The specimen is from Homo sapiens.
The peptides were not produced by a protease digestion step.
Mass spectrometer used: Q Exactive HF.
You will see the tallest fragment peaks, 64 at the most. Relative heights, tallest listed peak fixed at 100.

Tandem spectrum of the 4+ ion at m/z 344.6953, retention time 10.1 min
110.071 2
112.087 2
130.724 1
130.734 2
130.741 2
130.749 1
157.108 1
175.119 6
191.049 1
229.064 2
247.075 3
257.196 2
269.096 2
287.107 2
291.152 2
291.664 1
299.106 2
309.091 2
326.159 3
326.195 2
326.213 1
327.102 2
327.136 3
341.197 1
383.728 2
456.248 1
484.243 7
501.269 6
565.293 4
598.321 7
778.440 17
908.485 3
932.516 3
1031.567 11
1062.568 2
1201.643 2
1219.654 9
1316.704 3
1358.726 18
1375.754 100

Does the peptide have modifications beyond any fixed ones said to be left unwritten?
No modifications to list.

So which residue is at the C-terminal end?
That is arginine (R).

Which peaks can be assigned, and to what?
y1 = 175.119, y5++ = 291.664, y6++ = 341.197, y7 = 778.440, y9 = 932.516, y11 = 1219.654, b2++ = 157.108, b4 = 501.269, b5 = 598.321, b9 = 908.485, b11 = 1201.643, y5-NH3 = 565.293, b4-NH3 = 484.243, b5-NH3++ = 291.152, parent = 1375.754, Imm-H = 110.071, Imm-R-NH3 = 112.087

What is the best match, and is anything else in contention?
RRMGPPVGGHRR
Confidence: confident, 99%

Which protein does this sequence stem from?
Heterogeneous nuclear ribonucleoprotein L (HNRNPL, P14866), residues 343 to 354.

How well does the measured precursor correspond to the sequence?
Computed m/z 344.6955, giving -0.5 ppm error.